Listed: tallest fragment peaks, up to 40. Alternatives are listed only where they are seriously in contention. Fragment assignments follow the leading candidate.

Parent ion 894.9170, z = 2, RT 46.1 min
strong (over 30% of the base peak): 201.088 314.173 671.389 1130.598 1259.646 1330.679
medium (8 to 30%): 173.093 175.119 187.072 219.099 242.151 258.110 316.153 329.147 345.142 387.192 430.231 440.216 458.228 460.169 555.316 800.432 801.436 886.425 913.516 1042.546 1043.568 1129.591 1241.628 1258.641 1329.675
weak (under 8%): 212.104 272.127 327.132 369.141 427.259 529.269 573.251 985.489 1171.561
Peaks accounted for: 219.099 -> y2 | 201.088 -> b2 | 314.173 -> b3 | 427.259 -> b4 | 555.316 -> b5 | 886.425 -> b8 | 985.489 -> b9 | 1171.561 -> b11 | 272.127 -> y3-18 | 329.147 -> y4-18 | 173.093 -> a2 | 258.110 -> int GEA | 327.132 -> int QSE-18 | 345.142 -> int QSE | 458.228 -> int IQSE | 460.169 -> int QSED
Sequences that fit:
- EAIIQSEDVGEAAEGAEA [90%]
Modified residues: none
Elemental formula: C73H117N19O33
Error: +7.4 ppm
Explained intensity: 38%
Cleavages seen: 8 of 17
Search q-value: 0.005
Neutral mass: 1787.819 Da
Order taken from the database: E1-A2, S6-D8, G10-E11, A12-A16, E17-A18

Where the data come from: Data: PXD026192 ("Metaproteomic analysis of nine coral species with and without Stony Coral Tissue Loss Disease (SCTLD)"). Experimental condition: organism: Diploria labyrinthiformis; material: coral nubbin (tissue with skeleton). The protein sample was treated with trypsin for digestion. Data were collected on Orbitrap Fusion Lumos.